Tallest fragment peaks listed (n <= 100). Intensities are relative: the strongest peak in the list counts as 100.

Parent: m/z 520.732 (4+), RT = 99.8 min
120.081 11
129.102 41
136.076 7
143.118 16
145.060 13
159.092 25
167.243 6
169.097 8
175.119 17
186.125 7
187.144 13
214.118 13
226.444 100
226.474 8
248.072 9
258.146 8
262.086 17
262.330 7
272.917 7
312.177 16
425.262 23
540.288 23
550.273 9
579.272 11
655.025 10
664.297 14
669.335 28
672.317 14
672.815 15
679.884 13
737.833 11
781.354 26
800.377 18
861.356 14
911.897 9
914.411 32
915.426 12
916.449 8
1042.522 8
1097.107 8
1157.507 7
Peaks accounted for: 175.119 (y1 +R), 312.177 (y2 +H), 425.262 (y3 +L), 540.288 (y4 +D), 669.335 (y5 +E), 800.377 (y6 +M), 914.411 (y7 +N), 1042.522 (y8 +K), 579.272 (y9²⁺ +D), 672.317 (y10²⁺ +W), 737.833 (y11²⁺ +M), 781.354 (y12²⁺ +S), 861.356 (y13²⁺ +C[Carbamidomethyl]), 911.897 (y14²⁺ +T), 145.060 (b2 +SG), 258.146 (b3 +L), 248.072 (int. C[Carbamidomethyl]S), 262.086 (int. TC[Carbamidomethyl]), 159.092 (immonium W), 672.815 (y10²⁺ iso1)
Best hit: SGLTC[Carbamidomethyl]SMWDKNMEDLHR - 99%
Molecular formula: C85H134N26O29S3
Calculated mass: 2078.8972 Da
Explained intensity: 51%
Bonds covered: 15 of 16
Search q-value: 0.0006
From protein: Hepatocyte growth factor (HGF, P14210)
Location: 408-424
Species: Homo sapiens
Order not fixed by the main ion series: S1-G2

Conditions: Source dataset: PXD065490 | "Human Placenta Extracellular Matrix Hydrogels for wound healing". The sample is from Homo sapiens. Sample conditions: material: decellularized placental extracellular matrix. The digest was prepared with trypsin. Mass spectrometer used: Orbitrap Exploris 480.